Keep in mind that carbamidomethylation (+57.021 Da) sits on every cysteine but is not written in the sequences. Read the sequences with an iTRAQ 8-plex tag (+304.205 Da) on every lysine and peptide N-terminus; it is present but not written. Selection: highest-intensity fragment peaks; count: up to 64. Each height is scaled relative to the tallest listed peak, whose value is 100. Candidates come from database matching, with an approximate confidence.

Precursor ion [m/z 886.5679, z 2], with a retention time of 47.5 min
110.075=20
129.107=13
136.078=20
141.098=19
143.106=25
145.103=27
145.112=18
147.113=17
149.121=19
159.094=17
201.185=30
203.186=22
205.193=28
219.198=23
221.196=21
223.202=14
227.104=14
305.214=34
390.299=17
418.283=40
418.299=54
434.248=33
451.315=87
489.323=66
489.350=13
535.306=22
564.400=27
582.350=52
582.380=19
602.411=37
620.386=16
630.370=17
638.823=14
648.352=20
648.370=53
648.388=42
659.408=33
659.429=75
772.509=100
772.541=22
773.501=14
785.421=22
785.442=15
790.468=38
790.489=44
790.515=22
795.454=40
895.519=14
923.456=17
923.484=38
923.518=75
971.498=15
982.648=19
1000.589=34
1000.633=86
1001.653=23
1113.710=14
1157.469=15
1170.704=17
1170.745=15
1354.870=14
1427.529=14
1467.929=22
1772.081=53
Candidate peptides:
1. IALGIPLPEIK (99%)
Mods: only the fixed ones
Molecular formula: C70[13C]14H146N18[15N]2O20
Precursor error: -12.4 ppm
Bonds covered: 8 of 10
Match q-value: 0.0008
From protein: carbamoyl-phosphate synthase (ammonia) (CPS1, A0ABI7Z2X9)
Residues: 754-764
Observed mass: 1771.121 Da
Order not shown by the fragments: P6-L7, P8-E9
Marked peaks: 390.299 = a1 | 418.299 = b1 | 451.315 = y1 | 489.323 = b2 | 564.400 = y2 | 602.411 = b3 | 659.429 = b4 | 772.509 = b5 | 790.489 = y4 | 982.648 = b7 | 1000.633 = y6 | 1113.710 = y7 | 1170.745 = y8 | 1354.870 = y10

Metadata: This sample is of Felis catus origin. Recorded for this sample: time: 7 days post-infection. The digest was prepared with trypsin. MS instrument: TripleTOF 5600.